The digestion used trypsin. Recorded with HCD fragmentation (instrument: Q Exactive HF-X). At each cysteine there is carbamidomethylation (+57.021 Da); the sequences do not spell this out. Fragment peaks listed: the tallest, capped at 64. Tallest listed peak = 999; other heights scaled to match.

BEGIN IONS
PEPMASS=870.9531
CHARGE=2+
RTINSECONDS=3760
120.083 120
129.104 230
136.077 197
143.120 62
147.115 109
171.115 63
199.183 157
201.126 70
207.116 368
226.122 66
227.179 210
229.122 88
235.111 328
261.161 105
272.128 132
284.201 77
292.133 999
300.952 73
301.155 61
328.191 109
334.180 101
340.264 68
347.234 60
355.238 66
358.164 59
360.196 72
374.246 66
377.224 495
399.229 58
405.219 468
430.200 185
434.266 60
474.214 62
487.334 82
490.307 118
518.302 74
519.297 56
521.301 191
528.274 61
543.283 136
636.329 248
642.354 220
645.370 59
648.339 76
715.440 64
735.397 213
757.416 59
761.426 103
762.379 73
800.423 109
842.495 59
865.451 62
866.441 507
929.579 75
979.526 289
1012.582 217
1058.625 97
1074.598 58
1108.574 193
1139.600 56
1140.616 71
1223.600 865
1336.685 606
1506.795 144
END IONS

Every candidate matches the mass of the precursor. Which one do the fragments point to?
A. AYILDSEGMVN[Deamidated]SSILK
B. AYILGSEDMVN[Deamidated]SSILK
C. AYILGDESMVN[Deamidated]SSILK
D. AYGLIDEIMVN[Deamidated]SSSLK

Choice D (AYGLIDEIMVN[Deamidated]SSSLK). Series b and y, matched ions: 4 for A, 6 for B, 9 for C and 17 for D.

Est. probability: 99%
Explained peaks: b3 at 292.133, y11 at 1223.600, y12 at 1336.685, y8 at 866.441, a4 at 377.224, b4 at 405.219, a2 at 207.116, b2 at 235.111, y9 at 979.526, y6 at 636.329, y1-H2O at 129.104, y7 at 735.397, int. LI at 227.179, Imm-Y at 136.077, y10 at 1108.574, y5 at 521.301, int. LI-CO at 199.183, y14 at 1506.795, a5 at 490.307, y1 at 147.115, int. YGL at 334.180, int. ID at 229.122, int. GLI at 284.201, b5 at 518.302, b7 at 762.379, int. SL at 201.126, int. GL at 171.115, int. GL-CO at 143.120, y3 at 347.234, y4 at 434.266, int. IDE at 358.164, int. GLID at 399.229